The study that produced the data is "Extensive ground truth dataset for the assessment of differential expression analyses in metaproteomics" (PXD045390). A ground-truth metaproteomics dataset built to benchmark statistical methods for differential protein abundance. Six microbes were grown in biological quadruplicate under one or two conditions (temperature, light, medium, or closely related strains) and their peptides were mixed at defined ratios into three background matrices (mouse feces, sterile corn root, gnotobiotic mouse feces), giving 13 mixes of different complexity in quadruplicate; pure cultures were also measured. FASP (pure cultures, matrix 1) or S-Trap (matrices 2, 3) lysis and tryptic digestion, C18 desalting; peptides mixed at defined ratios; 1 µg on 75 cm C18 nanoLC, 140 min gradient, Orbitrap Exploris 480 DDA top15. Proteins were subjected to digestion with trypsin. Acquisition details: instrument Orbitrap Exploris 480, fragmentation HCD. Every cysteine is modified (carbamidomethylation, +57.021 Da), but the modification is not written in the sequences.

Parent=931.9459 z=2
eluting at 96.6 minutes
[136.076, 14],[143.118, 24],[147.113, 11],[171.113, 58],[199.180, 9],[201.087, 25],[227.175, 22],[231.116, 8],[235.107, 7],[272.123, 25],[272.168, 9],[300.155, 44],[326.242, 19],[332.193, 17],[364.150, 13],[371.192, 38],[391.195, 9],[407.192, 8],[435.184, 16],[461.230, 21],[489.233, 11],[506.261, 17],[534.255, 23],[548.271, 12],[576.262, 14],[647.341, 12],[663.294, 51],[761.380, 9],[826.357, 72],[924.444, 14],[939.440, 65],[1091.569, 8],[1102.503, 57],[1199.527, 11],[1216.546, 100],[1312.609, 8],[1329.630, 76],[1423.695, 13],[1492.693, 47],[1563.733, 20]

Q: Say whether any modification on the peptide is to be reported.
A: None.

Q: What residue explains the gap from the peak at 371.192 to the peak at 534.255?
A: Taking the difference yields 163.063, in agreement with tyrosine (Y), residue mass 163.063.

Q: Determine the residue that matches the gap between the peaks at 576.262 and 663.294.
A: They sit 87.032 apart, and that matches serine (S) (residue mass 87.032).

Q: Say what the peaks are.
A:
1216.546	y10
1329.630	y11
826.357	y7
939.440	y8
171.113	b2
1102.503	y9
663.294	y6
1492.693	y12
300.155	b3
371.192	b4
201.087	int AE
272.123	int AEA
143.118	a2
534.255	b5
461.230	y4
1563.733	y13
506.261	a5
332.193	y3
435.184	int AEAY
576.262	y5
136.076	immonium Y
924.444	b8
364.150	int EAY
647.341	b6
147.113	y1
1199.527	y10-17
391.195	int YLN
761.380	b7
1312.609	y11-17
235.107	int AY

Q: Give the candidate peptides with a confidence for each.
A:
#1 VAEAYLNYLYSDEGQK [almost certain, 99%]

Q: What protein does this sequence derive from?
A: Substrate-binding component of ABC transporter (pRL110374, Q1M612, Rhizobium johnstonii), residues 267 to 282 (other genes whose proteins hold it: 16).